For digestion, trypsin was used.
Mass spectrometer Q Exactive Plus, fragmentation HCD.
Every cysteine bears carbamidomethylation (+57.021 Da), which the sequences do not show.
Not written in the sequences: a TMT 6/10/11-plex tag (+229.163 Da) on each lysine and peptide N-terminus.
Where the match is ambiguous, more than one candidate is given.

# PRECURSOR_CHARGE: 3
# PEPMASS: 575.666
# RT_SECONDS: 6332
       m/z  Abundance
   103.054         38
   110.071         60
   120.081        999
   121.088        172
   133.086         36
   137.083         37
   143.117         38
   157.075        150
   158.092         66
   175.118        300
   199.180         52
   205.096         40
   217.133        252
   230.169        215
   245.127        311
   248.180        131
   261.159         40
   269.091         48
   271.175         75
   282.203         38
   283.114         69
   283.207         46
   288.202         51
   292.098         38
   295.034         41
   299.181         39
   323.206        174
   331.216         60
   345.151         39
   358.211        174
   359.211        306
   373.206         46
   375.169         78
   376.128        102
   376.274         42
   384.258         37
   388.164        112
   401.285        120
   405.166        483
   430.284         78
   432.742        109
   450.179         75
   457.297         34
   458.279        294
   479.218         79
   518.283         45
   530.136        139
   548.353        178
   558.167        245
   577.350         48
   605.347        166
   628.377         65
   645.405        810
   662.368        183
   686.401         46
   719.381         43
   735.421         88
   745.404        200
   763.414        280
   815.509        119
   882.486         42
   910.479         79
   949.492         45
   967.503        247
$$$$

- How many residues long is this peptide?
  Peptide length = 13 residues.

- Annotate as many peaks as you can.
  175.118 y1 +R, 288.202 y2 +L, 401.285 y3 +L, 548.353 y4 +F, 645.405 y5 +P, 323.206 y5 2+, 815.509 y7 +GI, 359.211 b1 +E, 458.279 b2 +V, 605.347 b3 +F, 662.368 b4 +G, 763.414 b5 +T, 910.479 b6 +F, 967.503 b7 +G, 158.092 y1-NH3, 271.175 y2-NH3, 384.258 y3-NH3, 628.377 y5-NH3, 745.404 b5-H2O, 949.492 b7-H2O, 331.216 a1, 430.284 a2, 577.350 a3, 735.421 a5, 882.486 a6, 205.096 int FG, 217.133 int PF-CO, 245.127 int PF, 261.159 int FL, 358.211 int IPF, 120.081 Imm-F, 230.169 cleaved tag

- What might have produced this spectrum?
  {"EVFGTFGIPFLLR": "99%"}

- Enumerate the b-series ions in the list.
  b1, b2, b3, b4, b5, b6 and b7.